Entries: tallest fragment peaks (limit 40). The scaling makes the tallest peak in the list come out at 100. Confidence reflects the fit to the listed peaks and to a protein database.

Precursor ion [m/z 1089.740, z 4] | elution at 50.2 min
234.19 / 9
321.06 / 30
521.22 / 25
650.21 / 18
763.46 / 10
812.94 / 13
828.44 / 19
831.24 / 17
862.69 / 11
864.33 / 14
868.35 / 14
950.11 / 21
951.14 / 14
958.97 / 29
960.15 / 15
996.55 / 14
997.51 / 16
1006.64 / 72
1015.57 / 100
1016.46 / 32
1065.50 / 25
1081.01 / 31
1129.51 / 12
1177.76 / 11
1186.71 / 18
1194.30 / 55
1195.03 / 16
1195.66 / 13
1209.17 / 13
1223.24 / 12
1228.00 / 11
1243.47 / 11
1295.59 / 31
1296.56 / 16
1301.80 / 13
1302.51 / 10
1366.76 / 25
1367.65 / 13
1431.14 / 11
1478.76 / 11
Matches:
  SHSTYDHVRDQTVESSSLPMESQEEEATENSTLESLSSK as its M+1 isotope [0.90]
PTMs: none; Formula: C177H280N50O76S; Species: Mus musculus; Precursor neutral mass: 4354.931 Da (M+1 peak)
Peak identities: 234.19 (y2) | 321.06 (y3) | 521.22 (y5) | 650.21 (y6) | 763.46 (y7) | 864.33 (y8) | 1065.50 (y10) | 1295.59 (y12) | 812.94 (y15^2) | 958.97 (b17^2) | 1015.57 (b18^2) | 1129.51 (b20^2) | 1301.80 (b23^2) | 1478.76 (y14-NH3) | 828.44 (b14^2 or b7) | 868.35 (b23^3 or y16-H2O^2) | 1194.30 (b21^2 or y11) | 1296.56 (y12 M+1)

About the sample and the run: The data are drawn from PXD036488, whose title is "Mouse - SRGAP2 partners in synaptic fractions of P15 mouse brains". The sample was sourced from Mus musculus. Conditions of this sample: strain: Swiss; material: brain synaptic membrane fraction; time: postnatal day 15; extract: co-immunoprecipitation, on-bead tryptic digest. The peptides result from digestion with trypsin. Run on Orbitrap Fusion, fragmented with HCD. The fragment scans are low resolution (about ±0.5 m/z).